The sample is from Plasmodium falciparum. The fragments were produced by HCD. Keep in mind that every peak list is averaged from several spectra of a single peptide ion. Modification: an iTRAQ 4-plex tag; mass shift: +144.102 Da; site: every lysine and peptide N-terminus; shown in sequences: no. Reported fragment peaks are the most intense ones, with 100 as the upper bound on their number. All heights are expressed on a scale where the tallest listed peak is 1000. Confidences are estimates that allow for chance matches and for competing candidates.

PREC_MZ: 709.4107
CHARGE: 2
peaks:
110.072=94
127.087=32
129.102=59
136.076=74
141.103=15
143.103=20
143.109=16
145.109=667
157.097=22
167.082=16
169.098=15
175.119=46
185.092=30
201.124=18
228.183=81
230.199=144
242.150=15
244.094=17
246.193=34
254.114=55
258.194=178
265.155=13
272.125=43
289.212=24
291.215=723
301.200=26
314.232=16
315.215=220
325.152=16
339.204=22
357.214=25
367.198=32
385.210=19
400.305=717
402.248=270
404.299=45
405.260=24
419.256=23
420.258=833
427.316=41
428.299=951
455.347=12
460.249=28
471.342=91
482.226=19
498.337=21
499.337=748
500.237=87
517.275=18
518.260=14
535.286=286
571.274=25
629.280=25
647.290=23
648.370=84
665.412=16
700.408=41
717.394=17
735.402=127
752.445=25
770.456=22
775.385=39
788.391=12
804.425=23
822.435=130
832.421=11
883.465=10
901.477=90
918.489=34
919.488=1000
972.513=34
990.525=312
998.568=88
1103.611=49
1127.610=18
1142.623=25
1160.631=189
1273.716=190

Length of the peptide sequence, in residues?
Peptide length = 11 residues.

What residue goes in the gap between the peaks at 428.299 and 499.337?
A residue mass of 71.037, that of alanine (A), matches the observed gap of 71.038.

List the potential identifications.
LGLAPSSIDEK
Confidence: 99%

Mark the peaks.
  141.103 int(AP-CO)
  145.109 whole tag
  157.097 int(PS-CO)
  167.082 int(PS-H2O)
  169.098 int(AP)
  185.092 int(PS)
  201.124 int(SI)
  230.199 a_1
  242.150 int(GLA)
  254.114 int(PSS-H2O)
  258.194 b_1
  272.125 int(PSS)
  291.215 y_1
  315.215 b_2
  339.204 int(GLAP)
  385.210 int(PSSI)
  400.305 a_3
  402.248 y_2-H2O
  420.258 y_2
  428.299 b_3
  460.249 y_7²⁺
  471.342 a_4
  499.337 b_4
  500.237 int(PSSID)
  517.275 y_3-H2O
  518.260 y_3-NH3
  535.286 y_3
  629.280 int(PSSIDE)
  648.370 y_4
  665.412 b_6-H2O
  700.408 precursor-H2O²⁺
  717.394 y_5-H2O
  735.402 y_5
  752.445 b_7-H2O
  770.456 b_7
  804.425 y_6-H2O
  822.435 y_6
  901.477 y_7-H2O
  919.488 y_7
  972.513 y_8-H2O
  990.525 y_8
  998.568 b_9
  1103.611 y_9
  1127.610 b_10
  1142.623 y_10-H2O
  1160.631 y_10

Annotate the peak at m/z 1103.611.
m/z 1103.611 is assigned as y_9, that is, the last 9 residues (LAPSSIDEK), charge 1+.

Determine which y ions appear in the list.
y1, y2, y3, y4, y5, y6, y7, y8, y9 and y10.

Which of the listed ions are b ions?
b1, b2, b3, b4, b7, b9 and b10.